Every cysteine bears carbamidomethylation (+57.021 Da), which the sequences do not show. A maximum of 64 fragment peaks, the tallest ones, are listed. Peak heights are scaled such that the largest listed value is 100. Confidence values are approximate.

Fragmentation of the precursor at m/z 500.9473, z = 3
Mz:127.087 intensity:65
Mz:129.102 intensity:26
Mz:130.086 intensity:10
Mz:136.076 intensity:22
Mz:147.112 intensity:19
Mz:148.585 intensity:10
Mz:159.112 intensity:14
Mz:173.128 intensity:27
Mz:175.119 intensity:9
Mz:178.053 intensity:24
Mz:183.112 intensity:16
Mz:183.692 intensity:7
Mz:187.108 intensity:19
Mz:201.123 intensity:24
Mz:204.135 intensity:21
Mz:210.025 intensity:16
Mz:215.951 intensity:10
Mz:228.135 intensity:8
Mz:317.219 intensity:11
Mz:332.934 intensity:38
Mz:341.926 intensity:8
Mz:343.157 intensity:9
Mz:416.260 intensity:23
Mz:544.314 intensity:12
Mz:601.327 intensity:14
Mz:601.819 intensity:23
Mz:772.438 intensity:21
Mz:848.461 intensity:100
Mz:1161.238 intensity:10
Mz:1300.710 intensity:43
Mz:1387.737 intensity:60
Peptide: ISVAEQEKIGEIGK - 90%
Modified residues: none; Chemical formula: C65H113N17O23; Theoretical neutral mass: 1499.8195 Da; Explained intensity: 42%; Bond coverage: 6 of 13; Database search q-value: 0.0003; Source protein: Flotillin (SAMN05444388_10855, A0A1M5R9L7); Protein positions: 201-214; Organism: Flavobacterium johnsoniae; Measured neutral mass: 1499.820 Da
Peaks accounted for: 147.112 [y1] | 204.135 [y2] | 317.219 [y3] | 159.112 [y3^2] | 601.327 [y11^2] | 1300.710 [y12] | 1387.737 [y13] | 201.123 [b2] | 129.102 [y1-H2O] | 130.086 [y1-NH3] | 187.108 [y2-NH3] | 183.112 [b2-H2O] | 173.128 [a2]

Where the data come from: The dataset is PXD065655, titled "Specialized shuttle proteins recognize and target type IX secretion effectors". Taxon: Flavobacterium johnsoniae. Sample conditions: strain: CJ1827 (streptomycin-resistant derivative of ATCC 17061); material: cell lysate; medium: Casitone Yeast Extract (CYE); extract: anti-GFP co-immunoprecipitation after DSSO cross-linking. Peptides were produced with trypsin as the protease. Note that the instrument was Q Exactive Plus. Note that fragments of known charge are reported as if singly charged.